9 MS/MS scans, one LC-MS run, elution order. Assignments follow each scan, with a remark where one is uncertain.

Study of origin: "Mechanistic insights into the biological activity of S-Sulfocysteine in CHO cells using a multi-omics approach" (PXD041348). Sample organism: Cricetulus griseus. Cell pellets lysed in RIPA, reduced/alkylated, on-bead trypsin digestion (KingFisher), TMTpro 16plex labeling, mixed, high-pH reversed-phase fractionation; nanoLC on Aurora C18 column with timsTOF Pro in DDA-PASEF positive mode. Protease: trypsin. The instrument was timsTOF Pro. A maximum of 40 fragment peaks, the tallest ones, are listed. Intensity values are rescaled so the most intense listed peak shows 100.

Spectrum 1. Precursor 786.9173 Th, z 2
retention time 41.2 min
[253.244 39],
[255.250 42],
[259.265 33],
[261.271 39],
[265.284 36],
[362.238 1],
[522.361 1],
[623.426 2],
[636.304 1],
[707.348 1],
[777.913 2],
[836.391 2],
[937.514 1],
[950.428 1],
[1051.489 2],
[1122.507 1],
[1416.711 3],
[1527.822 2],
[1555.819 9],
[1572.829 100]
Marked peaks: 522.36 [y2+ +AK[TMTpro]], 937.51 [y6+], 362.24 [b1+ +[TMTpro]-G], 636.30 [b3+ +NC[Carbamidomethyl]], 707.35 [b4+ +A], 836.39 [b5+ +E], 950.43 [b6+ +N], 1051.49 [b7+ +T], 1122.51 [b8+ +A], 777.91 [precursor-H2O++], 1572.83 [precursor+]
Best match: [TMTpro]-GNC[Carbamidomethyl]AENTAK[TMTpro] (0.90)
Monoisotopic mass: 1571.8223 Da; Backbone bonds with an ion: 7 of 8; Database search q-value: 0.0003; Protein match: Acetyl-CoA acetyltransferase, mitochondrial (Acat1, G3I0C8); Location: 191-199; Termini: one end was not made by the enzyme; Stretches of unproven order: N2-C3

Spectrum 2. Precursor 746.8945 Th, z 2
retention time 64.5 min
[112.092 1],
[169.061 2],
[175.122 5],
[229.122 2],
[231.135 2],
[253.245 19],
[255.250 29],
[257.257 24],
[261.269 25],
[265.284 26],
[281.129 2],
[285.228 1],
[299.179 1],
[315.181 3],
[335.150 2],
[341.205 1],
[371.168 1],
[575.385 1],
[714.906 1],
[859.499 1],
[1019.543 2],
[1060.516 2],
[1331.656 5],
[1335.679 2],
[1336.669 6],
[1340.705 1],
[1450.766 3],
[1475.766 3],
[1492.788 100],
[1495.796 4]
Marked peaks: 175.12 [y1+ +R], 1060.52 [y10+], 859.50 [b6+], 1019.54 [b7+ +C[Carbamidomethyl]], 575.39 [a3+], 1492.79 [precursor+]
Best match: [TMTpro]-QGLQGAC[Carbamidomethyl]IGER (0.80); or something unlisted (0.20)

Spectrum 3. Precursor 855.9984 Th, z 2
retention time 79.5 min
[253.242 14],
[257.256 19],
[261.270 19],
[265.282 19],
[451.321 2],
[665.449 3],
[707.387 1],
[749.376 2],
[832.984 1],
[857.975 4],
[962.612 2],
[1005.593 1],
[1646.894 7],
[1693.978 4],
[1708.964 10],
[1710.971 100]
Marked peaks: 451.32 [y1+ +K[TMTpro]], 665.45 [y3+ +TI], 962.61 [y6+ +PTV], 749.38 [b4+]
Best match: [TMTpro]-SDNQPTVTIK[TMTpro] (0.80); or something unlisted (0.20)

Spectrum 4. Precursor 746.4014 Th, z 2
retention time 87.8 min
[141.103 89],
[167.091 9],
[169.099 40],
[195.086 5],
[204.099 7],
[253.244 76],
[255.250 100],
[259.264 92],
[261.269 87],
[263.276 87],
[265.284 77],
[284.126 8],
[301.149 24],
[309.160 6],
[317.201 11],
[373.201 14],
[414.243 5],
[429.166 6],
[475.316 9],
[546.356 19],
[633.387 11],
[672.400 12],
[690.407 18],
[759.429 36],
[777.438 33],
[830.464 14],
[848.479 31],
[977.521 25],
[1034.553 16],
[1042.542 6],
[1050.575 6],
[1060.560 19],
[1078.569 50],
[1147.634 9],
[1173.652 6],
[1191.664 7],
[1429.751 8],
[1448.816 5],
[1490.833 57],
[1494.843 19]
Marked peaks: 204.10 [y2+ +AN], 301.15 [y3+ +P], 475.32 [b2+ +[TMTpro]-GL], 546.36 [b3+ +A], 633.39 [b4+ +S], 690.41 [b5+ +G], 777.44 [b6+ +S], 848.48 [b7+ +A], 977.52 [b8+ +E], 1078.57 [b9+ +T], 1191.66 [b10+ +L], 284.13 [y3-NH3+], 672.40 [b5-H2O+], 759.43 [b6-H2O+], 830.46 [b7-H2O+], 1060.56 [b9-H2O+], 1173.65 [b10-H2O+], 1050.58 [a9+]
Best match: [TMTpro]-GLASGSAETLPAN (0.99)
Monoisotopic mass: 1490.7901 Da; Backbone bonds with an ion: 10 of 12; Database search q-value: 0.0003; Termini: one end was not made by the enzyme; Stretches of unproven order: G1-L2, A12-N13

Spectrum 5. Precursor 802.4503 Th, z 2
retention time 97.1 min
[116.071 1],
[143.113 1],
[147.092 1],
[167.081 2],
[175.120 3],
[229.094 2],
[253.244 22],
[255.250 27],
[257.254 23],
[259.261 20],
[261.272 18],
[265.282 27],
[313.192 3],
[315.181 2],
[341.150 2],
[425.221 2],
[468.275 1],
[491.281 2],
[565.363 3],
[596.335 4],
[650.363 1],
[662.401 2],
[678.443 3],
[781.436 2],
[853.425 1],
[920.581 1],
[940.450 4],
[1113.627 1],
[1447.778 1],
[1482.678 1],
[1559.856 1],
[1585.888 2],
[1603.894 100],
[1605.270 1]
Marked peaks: 175.12 [y1+ +R], 1113.63 [y10+], 491.28 [b2+ +[TMTpro]-AD], 1603.89 [precursor+]
Best match: [TMTpro]-ADAVLTNPETLR (0.35); or something unlisted (0.65)

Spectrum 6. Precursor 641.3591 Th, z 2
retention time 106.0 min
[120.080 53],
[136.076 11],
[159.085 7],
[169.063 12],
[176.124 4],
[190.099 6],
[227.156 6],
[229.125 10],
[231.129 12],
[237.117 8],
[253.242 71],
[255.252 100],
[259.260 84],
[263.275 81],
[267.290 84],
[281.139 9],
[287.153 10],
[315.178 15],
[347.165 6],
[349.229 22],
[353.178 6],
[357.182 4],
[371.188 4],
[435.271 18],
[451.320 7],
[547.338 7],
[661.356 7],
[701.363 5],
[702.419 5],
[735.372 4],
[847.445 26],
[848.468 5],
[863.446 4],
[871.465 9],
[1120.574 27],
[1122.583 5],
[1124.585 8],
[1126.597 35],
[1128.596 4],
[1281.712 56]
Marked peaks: 435.27 [y3+ +LFR], 735.37 [y6+ +NAD], 848.47 [y7+ +L], 547.34 [b2+ +[TMTpro]-EL], 847.45 [b5+ +NAD], 1281.71 [precursor+], 120.08 [F immonium]
Best match: [TMTpro]-ELNADLFR (0.35); or something unlisted (0.65)

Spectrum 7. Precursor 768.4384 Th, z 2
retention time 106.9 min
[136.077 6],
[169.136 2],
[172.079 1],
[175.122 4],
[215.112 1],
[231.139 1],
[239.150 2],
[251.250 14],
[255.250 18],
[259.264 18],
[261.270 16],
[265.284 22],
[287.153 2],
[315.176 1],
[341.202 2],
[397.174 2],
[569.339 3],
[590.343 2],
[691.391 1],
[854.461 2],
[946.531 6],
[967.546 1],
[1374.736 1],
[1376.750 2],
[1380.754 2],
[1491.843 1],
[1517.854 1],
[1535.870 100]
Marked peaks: 175.12 [y1+ +R], 569.34 [y5+], 946.53 [y8+ +TYI], 590.34 [b3+ +[TMTpro]-AVD], 691.39 [b4+ +T], 854.46 [b5+ +Y], 967.55 [b6+ +I], 1535.87 [precursor+], 136.08 [Y immonium]
Best match: [TMTpro]-AVDTYIPVPTR (0.85); or something unlisted (0.15)
Monoisotopic mass: 1534.8680 Da; Backbone bonds with an ion: 5 of 10; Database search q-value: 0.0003; Termini: one end was not made by the enzyme; Stretches of unproven order: A1-D3, P7-T10

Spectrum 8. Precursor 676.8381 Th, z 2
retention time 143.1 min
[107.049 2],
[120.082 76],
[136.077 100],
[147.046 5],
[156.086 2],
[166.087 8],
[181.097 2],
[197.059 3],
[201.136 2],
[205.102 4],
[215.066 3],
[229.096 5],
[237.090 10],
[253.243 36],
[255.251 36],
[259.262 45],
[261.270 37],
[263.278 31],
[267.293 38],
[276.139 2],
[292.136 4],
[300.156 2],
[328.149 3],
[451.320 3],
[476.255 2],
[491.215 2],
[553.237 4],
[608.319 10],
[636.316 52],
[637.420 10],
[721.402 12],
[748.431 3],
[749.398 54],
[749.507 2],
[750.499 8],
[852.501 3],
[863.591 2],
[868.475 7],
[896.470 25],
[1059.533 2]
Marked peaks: 166.09 [y1+ +F], 636.32 [b3+ +[TMTpro]-DSE], 749.40 [b4+ +I], 896.47 [b5+ +F], 1059.53 [b6+ +Y], 608.32 [a3+], 721.40 [a4+], 868.48 [a5+], 120.08 [F immonium], 136.08 [Y immonium]
Best match: [TMTpro]-DSEIFYQF (0.95)
Monoisotopic mass: 1351.6621 Da; Backbone bonds with an ion: 5 of 7; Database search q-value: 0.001; Termini: one end was not made by the enzyme; Stretches of unproven order: D1-E3

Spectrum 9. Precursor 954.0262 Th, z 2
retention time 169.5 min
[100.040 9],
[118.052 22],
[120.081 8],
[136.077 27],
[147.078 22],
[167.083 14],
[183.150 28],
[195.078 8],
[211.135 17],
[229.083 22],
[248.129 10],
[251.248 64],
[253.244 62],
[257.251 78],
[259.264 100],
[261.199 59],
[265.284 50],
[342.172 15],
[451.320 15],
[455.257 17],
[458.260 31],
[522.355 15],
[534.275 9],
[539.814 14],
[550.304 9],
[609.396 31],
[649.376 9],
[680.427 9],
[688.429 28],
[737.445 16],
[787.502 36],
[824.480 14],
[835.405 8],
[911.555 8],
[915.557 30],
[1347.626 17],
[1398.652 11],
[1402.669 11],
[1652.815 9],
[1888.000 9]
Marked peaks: 147.08 [y1+ +Q], 248.13 [y2+ +T], 458.26 [y4+ +PL], 688.43 [b4+], 787.50 [b5+ +V], 915.56 [b6+ +Q], 136.08 [Y immonium]
Best match: [TMTpro]-AQALVQYLEEPLTQ (0.70); or something unlisted (0.30)